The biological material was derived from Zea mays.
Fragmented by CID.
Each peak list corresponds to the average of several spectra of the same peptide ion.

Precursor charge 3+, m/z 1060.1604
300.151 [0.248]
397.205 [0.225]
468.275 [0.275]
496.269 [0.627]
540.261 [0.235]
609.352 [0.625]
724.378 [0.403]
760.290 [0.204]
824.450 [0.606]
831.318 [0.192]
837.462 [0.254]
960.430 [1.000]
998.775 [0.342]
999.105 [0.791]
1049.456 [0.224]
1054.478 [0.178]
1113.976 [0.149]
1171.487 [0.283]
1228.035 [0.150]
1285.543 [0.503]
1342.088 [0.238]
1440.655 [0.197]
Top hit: AIDPVIDLDEETYASVSTVSELAGHC(cam)C(cam)AR
Confidence in the match: 0.90
Elemental formula: C133H212N36O50S2
Share of listed intensity explained: 87%
Bonds covered: 11 of 28
Stretches of unproven order: A1-I2, E11-L22, G24-R29
Fragment matches:
mz,ion
300.151,b3
397.205,b4
468.275,a5
496.269,b5
609.352,b6
724.378,b7
760.290,y6
831.318,y7
837.462,b8
960.430,y26(3+)
998.775,y27(3+)
999.105,y27(3+) 13C
1049.456,y19(2+)
1054.478,precursor-NH3(3+)
1113.976,y20(2+)
1171.487,y21(2+)
1228.035,y22(2+)
1285.543,y23(2+)
1342.088,y24(2+)